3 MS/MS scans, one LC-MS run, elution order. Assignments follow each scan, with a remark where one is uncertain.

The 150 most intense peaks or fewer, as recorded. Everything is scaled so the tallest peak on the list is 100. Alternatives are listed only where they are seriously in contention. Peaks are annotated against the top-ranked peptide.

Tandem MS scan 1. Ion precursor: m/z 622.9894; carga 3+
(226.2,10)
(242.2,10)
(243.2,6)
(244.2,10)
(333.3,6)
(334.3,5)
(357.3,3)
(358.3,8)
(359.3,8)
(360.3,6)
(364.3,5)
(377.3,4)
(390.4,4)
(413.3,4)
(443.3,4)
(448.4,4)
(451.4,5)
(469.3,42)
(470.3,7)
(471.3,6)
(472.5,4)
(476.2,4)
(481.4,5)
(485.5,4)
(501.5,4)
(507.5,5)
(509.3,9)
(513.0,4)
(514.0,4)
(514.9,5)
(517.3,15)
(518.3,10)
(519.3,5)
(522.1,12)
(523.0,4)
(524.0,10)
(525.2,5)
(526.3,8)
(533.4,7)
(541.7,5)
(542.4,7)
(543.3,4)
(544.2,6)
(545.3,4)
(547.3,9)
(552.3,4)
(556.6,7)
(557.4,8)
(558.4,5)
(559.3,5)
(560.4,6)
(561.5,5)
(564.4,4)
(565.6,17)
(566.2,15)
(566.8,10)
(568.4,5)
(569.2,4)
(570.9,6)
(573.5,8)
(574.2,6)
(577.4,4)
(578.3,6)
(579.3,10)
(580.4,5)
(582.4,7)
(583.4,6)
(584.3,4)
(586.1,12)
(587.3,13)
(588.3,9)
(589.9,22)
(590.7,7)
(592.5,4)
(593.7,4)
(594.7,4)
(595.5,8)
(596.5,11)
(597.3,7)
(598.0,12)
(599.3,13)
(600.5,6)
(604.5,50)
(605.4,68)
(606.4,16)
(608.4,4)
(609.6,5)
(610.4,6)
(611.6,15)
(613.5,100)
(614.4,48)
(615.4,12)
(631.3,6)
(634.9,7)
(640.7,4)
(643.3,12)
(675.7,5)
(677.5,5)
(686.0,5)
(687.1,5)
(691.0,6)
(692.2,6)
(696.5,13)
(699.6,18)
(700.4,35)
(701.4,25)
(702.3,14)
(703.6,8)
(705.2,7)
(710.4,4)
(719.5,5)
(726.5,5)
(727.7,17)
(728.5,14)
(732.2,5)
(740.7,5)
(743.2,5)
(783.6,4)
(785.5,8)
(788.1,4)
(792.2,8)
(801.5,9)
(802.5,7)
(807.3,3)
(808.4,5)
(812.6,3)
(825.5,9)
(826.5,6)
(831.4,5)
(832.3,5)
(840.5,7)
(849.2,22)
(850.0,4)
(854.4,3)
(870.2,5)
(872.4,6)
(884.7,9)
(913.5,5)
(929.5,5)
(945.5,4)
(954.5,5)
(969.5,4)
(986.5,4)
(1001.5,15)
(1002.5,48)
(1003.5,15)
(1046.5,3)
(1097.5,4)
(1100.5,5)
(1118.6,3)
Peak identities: y2 +PK = 244.2, y4 +PK = 469.3, y5 +V = 568.4, y7 +E[Methyl]N = 825.5, y8 +E = 954.5, y13++ = 727.7, y14++ +K = 792.2, y15++ +N = 849.2, y16++ +A = 884.7, b6 = 599.3, b8 +GE = 785.5, b9 +Q = 913.5, b10++ +E = 522.1, y12++ or b13++ = 699.6
Rank 1: VANKGEGEQEE[Methyl]NVPKPK, probability 0.40 / VANKGEGEQEENVPK[Methyl]PK, probability 0.15 / VANKGEGEQE[Methyl]ENVPKPK, probability 0.05

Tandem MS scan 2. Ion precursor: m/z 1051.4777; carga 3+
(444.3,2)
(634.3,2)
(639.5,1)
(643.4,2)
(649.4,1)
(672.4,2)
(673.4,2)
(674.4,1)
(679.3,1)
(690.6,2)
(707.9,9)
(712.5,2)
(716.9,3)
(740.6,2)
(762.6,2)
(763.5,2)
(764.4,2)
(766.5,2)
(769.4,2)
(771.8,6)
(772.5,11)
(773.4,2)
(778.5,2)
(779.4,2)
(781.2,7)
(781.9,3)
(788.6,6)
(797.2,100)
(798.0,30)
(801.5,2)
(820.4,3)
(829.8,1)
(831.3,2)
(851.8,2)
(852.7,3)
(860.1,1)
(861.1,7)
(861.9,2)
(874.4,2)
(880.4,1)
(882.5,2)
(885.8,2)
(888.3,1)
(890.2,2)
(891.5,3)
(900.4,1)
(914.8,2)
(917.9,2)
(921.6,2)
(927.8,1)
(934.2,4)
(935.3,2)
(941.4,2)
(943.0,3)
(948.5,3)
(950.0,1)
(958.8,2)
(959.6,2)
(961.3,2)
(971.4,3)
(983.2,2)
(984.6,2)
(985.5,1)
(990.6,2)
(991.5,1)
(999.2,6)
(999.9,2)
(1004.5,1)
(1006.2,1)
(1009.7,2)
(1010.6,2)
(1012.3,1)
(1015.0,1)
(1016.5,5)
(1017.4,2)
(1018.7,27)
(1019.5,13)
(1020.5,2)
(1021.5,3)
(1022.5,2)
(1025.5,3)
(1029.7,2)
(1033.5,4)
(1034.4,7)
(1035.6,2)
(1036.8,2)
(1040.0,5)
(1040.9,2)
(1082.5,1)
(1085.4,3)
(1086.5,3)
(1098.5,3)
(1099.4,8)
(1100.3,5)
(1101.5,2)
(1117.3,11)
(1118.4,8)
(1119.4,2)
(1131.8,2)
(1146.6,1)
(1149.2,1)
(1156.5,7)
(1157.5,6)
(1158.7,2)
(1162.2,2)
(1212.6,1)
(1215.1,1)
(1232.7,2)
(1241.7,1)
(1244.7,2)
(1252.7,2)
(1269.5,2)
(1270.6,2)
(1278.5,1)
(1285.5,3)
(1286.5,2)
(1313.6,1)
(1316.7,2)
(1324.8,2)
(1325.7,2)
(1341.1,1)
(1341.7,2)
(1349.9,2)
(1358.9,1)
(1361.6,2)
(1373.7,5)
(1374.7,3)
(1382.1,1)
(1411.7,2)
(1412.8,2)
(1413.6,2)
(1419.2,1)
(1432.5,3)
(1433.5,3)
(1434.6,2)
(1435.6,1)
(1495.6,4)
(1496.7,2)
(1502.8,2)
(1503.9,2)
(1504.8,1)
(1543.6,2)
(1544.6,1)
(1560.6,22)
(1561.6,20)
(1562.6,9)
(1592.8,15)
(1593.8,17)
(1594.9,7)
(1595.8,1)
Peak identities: y6 = 672.4, y9 +GLE = 971.4, y11 +AN = 1156.5, y14 +PEI = 1495.6, y15 +P = 1592.8, y15++ = 797.2, y16++ +Q = 861.1, y19++ +PAF = 1018.7, b9 = 1016.5, b10 +T = 1117.3, b12 +PA = 1285.5, b13 +F = 1432.5, b14 +Q = 1560.6, b19++ = 1034.4, b10-H2O = 1099.4, b13-H2O++ = 707.9, b9 iso1 = 1017.4, b10 iso1 = 1118.4, y11 iso1 = 1157.5, b12 iso1 = 1286.5, y14 iso1 = 1496.7, b14 iso1 = 1561.6, y15 iso1 = 1593.8
Rank 1: DDTC[Propionamide]HTSQGTPAFQPPEIANGLESFSGFK, probability 0.65

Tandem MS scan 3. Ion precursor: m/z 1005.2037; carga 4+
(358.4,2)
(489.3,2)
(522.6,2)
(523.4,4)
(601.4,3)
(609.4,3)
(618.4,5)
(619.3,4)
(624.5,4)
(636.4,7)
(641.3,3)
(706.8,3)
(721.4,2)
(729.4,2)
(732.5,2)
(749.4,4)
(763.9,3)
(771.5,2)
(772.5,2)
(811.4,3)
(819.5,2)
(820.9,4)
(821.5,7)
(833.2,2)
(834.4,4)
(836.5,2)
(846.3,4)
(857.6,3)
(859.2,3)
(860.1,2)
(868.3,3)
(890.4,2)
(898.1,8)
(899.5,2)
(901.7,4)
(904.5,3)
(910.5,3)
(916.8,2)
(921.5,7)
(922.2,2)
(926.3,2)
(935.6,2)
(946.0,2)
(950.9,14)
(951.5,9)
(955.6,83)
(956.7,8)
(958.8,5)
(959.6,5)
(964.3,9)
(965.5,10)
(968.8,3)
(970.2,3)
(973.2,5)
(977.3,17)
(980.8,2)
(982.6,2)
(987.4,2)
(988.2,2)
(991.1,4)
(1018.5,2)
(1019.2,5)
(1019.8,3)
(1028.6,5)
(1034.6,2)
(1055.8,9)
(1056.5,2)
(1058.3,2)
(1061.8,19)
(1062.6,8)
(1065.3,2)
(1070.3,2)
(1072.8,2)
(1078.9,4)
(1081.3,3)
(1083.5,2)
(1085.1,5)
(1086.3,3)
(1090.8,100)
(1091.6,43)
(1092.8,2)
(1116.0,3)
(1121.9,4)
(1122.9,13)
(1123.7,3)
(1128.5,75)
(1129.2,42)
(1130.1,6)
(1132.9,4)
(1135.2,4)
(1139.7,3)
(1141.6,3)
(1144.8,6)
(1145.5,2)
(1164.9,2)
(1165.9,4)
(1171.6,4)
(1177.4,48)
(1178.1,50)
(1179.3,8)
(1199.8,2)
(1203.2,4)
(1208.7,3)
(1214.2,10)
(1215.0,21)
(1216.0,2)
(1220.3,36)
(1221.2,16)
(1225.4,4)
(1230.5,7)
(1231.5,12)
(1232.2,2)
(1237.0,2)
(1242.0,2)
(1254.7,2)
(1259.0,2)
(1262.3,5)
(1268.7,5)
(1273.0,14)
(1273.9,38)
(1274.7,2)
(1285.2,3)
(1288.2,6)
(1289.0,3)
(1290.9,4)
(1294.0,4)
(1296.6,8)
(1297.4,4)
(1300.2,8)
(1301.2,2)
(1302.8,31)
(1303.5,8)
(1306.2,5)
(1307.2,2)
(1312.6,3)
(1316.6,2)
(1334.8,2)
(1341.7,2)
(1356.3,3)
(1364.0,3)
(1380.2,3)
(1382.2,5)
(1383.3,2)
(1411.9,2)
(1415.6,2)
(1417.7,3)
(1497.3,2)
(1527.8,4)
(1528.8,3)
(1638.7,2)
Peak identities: none
Rank 1: no peptide assigned

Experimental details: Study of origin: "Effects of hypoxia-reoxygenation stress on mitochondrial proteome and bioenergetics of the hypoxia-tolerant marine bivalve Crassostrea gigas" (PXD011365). Sample species: Magallana gigas. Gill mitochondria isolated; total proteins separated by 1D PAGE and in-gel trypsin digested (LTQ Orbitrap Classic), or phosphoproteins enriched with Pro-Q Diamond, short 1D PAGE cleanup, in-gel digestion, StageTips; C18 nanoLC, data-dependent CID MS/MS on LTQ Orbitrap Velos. The digesting enzyme was trypsin. Frag. method: CID. Expect fragment mass errors of up to 0.5 m/z.